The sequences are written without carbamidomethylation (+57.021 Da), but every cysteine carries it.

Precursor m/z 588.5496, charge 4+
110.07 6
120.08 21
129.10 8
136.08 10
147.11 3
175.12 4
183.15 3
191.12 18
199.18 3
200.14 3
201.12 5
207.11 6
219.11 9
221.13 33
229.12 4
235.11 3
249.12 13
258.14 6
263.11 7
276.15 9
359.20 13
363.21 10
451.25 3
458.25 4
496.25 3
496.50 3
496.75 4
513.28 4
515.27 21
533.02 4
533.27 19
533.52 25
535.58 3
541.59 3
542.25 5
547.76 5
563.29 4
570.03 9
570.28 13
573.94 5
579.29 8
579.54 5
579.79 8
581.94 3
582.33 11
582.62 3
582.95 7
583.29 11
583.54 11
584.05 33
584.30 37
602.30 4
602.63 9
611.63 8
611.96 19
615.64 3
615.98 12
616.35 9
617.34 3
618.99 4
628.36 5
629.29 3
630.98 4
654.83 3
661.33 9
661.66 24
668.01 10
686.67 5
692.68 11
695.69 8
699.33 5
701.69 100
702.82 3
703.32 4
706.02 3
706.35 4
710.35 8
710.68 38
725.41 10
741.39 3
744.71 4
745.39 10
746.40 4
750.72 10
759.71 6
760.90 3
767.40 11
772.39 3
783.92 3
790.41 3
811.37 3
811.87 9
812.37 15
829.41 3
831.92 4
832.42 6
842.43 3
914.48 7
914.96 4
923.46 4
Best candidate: TFTFYRNLTLHQSIHTDEK
Chance of being right: 99%
Modifications: none
Elemental formula: C106H159N29O32
Order not fixed by the main ion series: Y5-L8, T9-L10, H11-Q12, S13-I14, H15-D17
Peak identities: immonium H (110.07) | immonium F (120.08) | y1-H2O (129.10) | immonium Y (136.08) | y1 (147.11) | a2 (221.13) | b2 (249.12) | y2-H2O (258.14) | y2 (276.15) | y9++ (547.76) | y18++++ (563.29) | precursor-H2O++++ (584.05) | precursor-NH3++++ (584.30) | y15+++ (618.99) | y5 (629.29) | y11++ (654.83) | y16+++ (668.01) | b17+++ (692.68) | y17+++ (701.69) | y18+++ (750.72) | y7-NH3 (812.37) | y7 (829.41)

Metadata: The sample: run type: standard. For these spectra the fragmentation method was HCD. These are synthetic peptides, not a digest.